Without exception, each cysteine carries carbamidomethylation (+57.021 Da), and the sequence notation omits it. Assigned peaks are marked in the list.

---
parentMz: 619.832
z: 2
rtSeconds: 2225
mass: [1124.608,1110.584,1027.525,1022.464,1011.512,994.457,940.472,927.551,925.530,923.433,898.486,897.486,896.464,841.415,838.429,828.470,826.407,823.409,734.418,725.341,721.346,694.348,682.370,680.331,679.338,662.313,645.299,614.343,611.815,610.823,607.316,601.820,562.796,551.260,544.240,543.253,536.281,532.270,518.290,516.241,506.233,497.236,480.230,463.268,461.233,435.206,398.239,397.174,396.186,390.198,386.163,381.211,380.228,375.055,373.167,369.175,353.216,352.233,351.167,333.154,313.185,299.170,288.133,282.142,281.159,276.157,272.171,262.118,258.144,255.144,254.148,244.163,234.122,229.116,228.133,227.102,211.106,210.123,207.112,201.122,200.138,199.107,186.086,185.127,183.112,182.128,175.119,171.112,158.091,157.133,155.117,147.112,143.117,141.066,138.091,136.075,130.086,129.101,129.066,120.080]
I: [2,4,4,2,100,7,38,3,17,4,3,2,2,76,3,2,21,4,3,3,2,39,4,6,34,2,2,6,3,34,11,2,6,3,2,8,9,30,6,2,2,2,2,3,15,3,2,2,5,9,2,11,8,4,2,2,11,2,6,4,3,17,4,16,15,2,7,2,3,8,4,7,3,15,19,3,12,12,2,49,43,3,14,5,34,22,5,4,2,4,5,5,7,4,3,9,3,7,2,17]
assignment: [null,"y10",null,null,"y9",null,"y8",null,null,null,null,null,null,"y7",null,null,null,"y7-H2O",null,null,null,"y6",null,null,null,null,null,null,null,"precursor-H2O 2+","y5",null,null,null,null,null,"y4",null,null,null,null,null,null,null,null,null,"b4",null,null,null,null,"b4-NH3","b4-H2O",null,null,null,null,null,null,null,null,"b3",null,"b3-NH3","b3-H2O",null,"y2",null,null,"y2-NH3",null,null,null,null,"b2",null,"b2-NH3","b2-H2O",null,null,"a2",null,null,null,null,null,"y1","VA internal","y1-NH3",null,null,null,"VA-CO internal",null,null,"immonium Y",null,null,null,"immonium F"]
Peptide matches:
1. QVAVFSATYPR	99%
Modified residues: none; Formula: C57H87N15O16; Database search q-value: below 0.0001; Source protein: ATP-dependent RNA helicase (mel-46, G5ED26); Location: 197-207; Taxon: Caenorhabditis elegans; Precursor neutral mass: 1237.649 Da; Stretches of unproven order: T8-Y9

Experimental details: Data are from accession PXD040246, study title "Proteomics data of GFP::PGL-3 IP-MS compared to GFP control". In terms of species, the sample is from Caenorhabditis elegans. Digestion enzyme: trypsin. Tandem mass spectra were obtained on Orbitrap Exploris 480 by means of HCD fragmentation.